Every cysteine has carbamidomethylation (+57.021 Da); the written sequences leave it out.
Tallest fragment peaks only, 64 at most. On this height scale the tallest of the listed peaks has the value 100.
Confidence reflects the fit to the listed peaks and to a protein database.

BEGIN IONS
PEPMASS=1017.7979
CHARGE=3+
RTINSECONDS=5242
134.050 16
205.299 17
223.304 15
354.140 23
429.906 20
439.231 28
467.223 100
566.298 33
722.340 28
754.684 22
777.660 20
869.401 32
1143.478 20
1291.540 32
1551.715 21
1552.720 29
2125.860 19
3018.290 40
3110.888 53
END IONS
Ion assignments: 722.340: y6, 869.401: y7, 1551.715: y13, 1143.478: y19^2+, 354.140: b4, 467.223: b5, 566.298: b6, 439.231: a5, 1552.720: y13 isotope
Rank 1: [-17.0265]-QGANIVSLPECFNSPYGTTYFPDYAEK (probable)
PTMs: cyclisation to pyroglutamate on the N-terminus
Monoisotopic mass: 3050.3644 Da
Precursor error: +2.4 ppm
Intensity explained: 55%
Bonds covered: 7 of 26
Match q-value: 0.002
Protein match: Omega-amidase NIT2 (Nit2, Q9JHW2)
Position in protein: 34-60
Residues the ladder does not order: Q1-N4, S7-L8, P9-S14, P15-Y20, P22-K27

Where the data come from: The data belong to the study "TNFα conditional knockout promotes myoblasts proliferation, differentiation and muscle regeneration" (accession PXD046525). Taxon: Mus musculus. Recorded for this sample: material: primary myoblasts; genotype: floxed control (Tnf flox); time: 2 days differentiation; extract: cytoplasmic protein fraction. Peptides were produced with trypsin as the protease. Precursors were fragmented using HCD; instrument: Orbitrap Exploris 480.